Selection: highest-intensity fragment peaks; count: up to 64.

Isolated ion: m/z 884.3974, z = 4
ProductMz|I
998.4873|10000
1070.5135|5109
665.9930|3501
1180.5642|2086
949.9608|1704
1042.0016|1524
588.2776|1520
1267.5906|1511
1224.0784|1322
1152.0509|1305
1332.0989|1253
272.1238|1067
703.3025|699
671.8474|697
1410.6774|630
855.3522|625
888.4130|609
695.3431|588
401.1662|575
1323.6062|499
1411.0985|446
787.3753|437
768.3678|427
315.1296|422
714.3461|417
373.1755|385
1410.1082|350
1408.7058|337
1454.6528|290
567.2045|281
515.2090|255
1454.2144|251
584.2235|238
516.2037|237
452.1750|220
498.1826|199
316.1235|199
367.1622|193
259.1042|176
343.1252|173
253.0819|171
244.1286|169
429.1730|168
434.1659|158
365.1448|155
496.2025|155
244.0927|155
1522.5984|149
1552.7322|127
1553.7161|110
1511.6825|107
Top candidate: AEAENNSGVESSGYGSPGPTWDRGANLKDYYSR
Assignment confidence: 90%
Modifications: none
Chemical formula: C150H220N44O56
Calculated mass: 3533.5720 Da
Precursor mass error: -3.2 ppm
Share of listed intensity explained: 87%
Precursor neutral mass: 3533.560 Da
Order not fixed by the main ion series: A1-A3, N6-V9, G18-D22, R23-K28, Y30-R33
Fragment matches: y17²⁺ (998.4873) | y19²⁺ (1070.5135) | y17³⁺ (665.9930) | y21²⁺ (1180.5642) | y16²⁺ (949.9608) | y18²⁺ (1042.0016) | y4 (588.2776) | y23²⁺ (1267.5906) | y22²⁺ (1224.0784) | y20²⁺ (1152.0509) | y24²⁺ (1332.0989) | b3 (272.1238) | y5 (703.3025) | y11²⁺ (671.8474) | b9-NH3 (855.3522) | y24³⁺ (888.4130) | b4 (401.1662) | y24-NH3²⁺ (1323.6062) | y21³⁺ (787.3753) | y20³⁺ (768.3678) | internal AEN (315.1296) | b5 (515.2090) | b5-NH3 (498.1826) | internal NNS (316.1235) | internal NSG (259.1042) | a3 (244.1286) | internal AENN (429.1730) | internal SGYG (365.1448) | internal EN (244.0927) | b16-NH3 (1522.5984)

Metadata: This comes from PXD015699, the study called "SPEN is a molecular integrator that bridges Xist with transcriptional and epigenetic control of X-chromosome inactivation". Biological source: Mus musculus. Digestion: trypsin. Note that the data were acquired on Q Exactive HF-X with HCD fragmentation.